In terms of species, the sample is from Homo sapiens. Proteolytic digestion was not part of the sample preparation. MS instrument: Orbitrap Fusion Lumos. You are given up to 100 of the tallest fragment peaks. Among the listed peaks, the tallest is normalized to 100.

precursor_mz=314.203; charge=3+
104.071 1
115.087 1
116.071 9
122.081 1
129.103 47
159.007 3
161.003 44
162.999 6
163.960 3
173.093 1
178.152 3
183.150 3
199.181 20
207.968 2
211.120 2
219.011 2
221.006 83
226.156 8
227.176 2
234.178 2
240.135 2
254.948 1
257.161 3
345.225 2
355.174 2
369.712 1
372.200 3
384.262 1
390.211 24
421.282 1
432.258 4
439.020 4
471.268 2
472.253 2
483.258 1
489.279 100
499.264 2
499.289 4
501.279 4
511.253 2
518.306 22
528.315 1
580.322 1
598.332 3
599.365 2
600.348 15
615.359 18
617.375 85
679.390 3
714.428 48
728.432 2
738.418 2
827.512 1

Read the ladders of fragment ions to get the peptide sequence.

The precursor has m/z 314.203 and charge 3+, which gives a neutral mass of 939.587 Da.

Stepping through the y ions from the C-terminus, beginning from water plus a proton (19.018):
y ion 345.225: +326.207 = an unresolved gap
y ion 432.258: +87.033 = S
y ion 489.279: +57.021 = G
y ion 617.375: +128.096 = K
y ion 714.428: +97.053 = P
y ion 827.512: +113.084 = L/I
MH+ minus the last y ion: 113.08 = L/I

Sequence with mass gaps: LLPKGS[gap 326.207]. L is written for L/I.

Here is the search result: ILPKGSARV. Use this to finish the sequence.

- ARV: calculated 326.207, observed 326.207
Peptide mass: 939.587 Da (calculated).

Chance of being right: 0.99
What each peak is:
489.279 → y5
617.375 → y6
714.428 → y7
199.181 → a2
600.348 → y6-NH3
226.156 → int. PK
432.258 → y4
257.161 → y2-NH3
372.200 → int. GSAR
345.225 → y3
471.268 → y5-H2O
227.176 → b2
472.253 → y5-NH3
599.365 → y6-H2O
827.512 → y8